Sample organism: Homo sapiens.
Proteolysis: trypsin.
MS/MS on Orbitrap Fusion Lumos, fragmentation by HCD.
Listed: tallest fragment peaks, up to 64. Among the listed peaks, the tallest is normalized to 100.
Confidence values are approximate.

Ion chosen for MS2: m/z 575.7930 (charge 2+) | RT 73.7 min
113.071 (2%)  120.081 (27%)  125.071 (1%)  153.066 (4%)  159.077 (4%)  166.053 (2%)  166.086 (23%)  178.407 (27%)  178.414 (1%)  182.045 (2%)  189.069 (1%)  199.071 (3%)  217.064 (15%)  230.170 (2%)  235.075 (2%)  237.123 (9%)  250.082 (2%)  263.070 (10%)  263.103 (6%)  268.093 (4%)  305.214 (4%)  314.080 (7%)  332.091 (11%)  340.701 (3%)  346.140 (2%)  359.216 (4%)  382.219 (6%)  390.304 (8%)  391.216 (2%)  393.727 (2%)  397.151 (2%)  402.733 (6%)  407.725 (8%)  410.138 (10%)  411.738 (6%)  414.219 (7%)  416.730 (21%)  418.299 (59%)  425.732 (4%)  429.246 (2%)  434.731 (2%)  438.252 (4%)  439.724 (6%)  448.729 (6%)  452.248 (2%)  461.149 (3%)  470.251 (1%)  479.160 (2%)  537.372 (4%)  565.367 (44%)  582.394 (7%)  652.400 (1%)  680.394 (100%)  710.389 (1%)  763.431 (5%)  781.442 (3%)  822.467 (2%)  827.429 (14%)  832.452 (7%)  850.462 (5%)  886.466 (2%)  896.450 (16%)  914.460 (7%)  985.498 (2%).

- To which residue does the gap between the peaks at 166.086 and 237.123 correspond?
  Taking the difference yields 71.037, in agreement with alanine (A), residue mass 71.037.

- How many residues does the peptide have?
  It contains 7 residues.

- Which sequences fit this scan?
  [TMTpro]-LFDM[Oxidation]SAF (99%)

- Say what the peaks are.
  120.08 → immonium F
159.08 → int(SA)
166.09 → y1
217.06 → int(M[Oxidation]S-18)
235.08 → int(M[Oxidation]S)
237.12 → y2
263.07 → int(DM[Oxidation])
263.10 → int(FD)
305.21 → tag ion
390.30 → a1
410.14 → int(FDM[Oxidation])
418.30 → b1
537.37 → a2
565.37 → b2
652.40 → a3
680.39 → b3
763.43 → b4-64
827.43 → b4
850.46 → b5-64
886.47 → a5
896.45 → b5-18
914.46 → b5
985.50 → b6

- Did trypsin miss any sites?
  Zero missed sites.